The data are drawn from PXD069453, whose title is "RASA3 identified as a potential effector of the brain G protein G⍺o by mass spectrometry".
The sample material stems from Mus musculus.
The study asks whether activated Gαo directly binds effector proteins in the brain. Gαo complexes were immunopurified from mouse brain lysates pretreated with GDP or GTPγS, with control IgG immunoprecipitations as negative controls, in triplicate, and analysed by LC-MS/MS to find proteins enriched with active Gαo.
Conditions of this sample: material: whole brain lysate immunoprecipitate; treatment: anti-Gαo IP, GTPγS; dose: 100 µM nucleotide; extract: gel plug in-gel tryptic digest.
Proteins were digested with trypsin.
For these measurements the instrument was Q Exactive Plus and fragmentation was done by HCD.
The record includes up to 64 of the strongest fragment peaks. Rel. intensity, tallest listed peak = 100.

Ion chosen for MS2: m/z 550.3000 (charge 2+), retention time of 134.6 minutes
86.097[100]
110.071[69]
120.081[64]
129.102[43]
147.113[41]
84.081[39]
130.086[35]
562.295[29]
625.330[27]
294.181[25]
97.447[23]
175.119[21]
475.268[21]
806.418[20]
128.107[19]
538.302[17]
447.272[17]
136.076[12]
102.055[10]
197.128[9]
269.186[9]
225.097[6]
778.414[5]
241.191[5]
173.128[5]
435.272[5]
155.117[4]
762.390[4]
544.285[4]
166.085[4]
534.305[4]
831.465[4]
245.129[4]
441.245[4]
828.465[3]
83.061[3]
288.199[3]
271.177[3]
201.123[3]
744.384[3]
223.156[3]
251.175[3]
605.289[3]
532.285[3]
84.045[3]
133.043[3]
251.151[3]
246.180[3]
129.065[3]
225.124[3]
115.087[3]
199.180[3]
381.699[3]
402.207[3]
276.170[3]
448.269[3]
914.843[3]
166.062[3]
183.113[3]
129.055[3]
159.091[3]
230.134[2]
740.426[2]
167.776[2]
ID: (pyro)-QLLHSPFFK
Certainty: confident
Mods: cyclisation to pyroglutamate on the N-terminus; Elemental formula: C55H78N12O12; Theoretical neutral mass: 1098.5862 Da; Share of listed intensity explained: 76%; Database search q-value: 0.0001; Measured neutral mass: 1098.585 Da
Fragment assignments:
| m/z | ion |
|---|---|
| 84.05 | a1 |
| 84.08 | immonium K-NH3 |
| 86.10 | immonium L/I |
| 110.07 | immonium H |
| 120.08 | immonium F |
| 129.10 | y1-H2O |
| 130.09 | y1-NH3 |
| 147.11 | y1 |
| 197.13 | a2 |
| 223.16 | int(LH-CO) |
| 225.10 | int(HS) |
| 225.12 | b2 |
| 245.13 | int(PF) |
| 251.15 | int(LH) |
| 276.17 | y2-H2O |
| 294.18 | y2 |
| 381.70 | y6 2+ |
| 441.25 | y3 |
| 447.27 | a4 |
| 475.27 | b4 |
| 534.31 | a5 |
| 538.30 | y4 |
| 544.29 | b5-H2O |
| 562.30 | b5 |
| 625.33 | y5 |
| 744.38 | y6-H2O |
| 762.39 | y6 |
| 806.42 | b7 |